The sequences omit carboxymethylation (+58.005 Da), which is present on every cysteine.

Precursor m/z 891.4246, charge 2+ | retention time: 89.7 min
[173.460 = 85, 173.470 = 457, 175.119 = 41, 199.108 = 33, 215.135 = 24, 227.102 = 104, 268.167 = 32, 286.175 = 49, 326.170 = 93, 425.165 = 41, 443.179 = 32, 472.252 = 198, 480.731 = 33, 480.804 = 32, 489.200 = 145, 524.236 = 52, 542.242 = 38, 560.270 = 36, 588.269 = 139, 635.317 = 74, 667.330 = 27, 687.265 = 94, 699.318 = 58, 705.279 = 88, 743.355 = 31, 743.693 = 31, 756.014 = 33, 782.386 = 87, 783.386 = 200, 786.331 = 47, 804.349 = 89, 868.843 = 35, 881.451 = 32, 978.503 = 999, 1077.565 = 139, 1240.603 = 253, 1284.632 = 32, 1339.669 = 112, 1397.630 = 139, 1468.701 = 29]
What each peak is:
  175.119 y_1+
  472.252 y_4+
  635.317 y_5+
  782.386 y_6+
  881.451 y_7+
  978.503 y_8+
  1077.565 y_9+
  1240.603 y_10+
  1339.669 y_11+
  1468.701 y_12+
  783.386 y_13++
  443.179 b_4+
  542.242 b_5+
  705.279 b_6+
  804.349 b_7+
  425.165 b_4-H2O+
  524.236 b_5-H2O+
  687.265 b_6-H2O+
  786.331 b_7-H2O+
  199.108 internal PE-CO
  227.102 internal PE
  326.170 internal PEV
  489.200 internal PEVM(+31.99)
  588.269 internal PEVM(+31.99)V
Proposed peptides:
  ESPEVM(+31.99)VPVFYPAER	probable
Mods: dioxidation on M6
Elemental formula: C80H120N18O26S
Calculated mass: 1780.8342 Da
Intensity explained: 74%
Bond coverage: 11 of 14
Order not fixed by the main ion series: E1-S2, P12-E14

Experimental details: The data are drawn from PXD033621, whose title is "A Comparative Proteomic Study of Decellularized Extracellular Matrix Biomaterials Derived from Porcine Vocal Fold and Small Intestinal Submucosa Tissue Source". The sample was taken from Sus scrofa. The protease here was trypsin. Data were collected on Orbitrap Fusion.